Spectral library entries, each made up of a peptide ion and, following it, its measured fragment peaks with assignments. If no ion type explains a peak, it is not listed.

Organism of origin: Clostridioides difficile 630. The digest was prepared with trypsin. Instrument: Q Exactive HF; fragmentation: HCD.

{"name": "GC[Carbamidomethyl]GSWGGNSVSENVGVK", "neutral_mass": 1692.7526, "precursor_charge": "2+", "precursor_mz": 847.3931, "peaks": [[129.102,51.3,"y1-H2O"],[130.086,24.5,"y1-NH3"],[147.113,49.9,"y1"],[159.092,26.6,"imm W"],[218.061,24.1,"b2"],[303.202,50.4,"y3"],[516.314,21.8,"y5"],[645.351,14.4,"y6"],[732.394,88.7,"y7"],[918.493,20.5,"y9"],[1089.550,25.0,"y11"],[1146.579,100.0,"y12"],[1332.660,17.9,"y13"]]}
Reliability: highly likely

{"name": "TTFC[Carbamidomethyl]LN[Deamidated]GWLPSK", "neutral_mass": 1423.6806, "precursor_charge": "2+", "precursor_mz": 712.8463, "peaks": [[120.081,100.0,"imm F"],[129.103,76.3,"y1-H2O"],[130.087,56.4,"y1-NH3"],[147.113,68.1,"y1"],[159.092,9.6,"imm W"],[175.108,19.8,"a2"],[185.092,21.4,"b2-H2O"],[203.103,17.1,"b2"],[234.145,28.4,"y2"],[313.187,7.1,"y3-H2O"],[331.198,96.6,"y3"],[332.160,7.4,"b3-H2O"],[444.284,9.9,"y4"],[472.220,6.8,"internal LN[Deamidated]GW"],[687.390,17.1,"y6"],[802.411,21.3,"y7"],[915.496,23.7,"y8"],[1075.524,23.6,"y9"]]}
Reliability: almost certain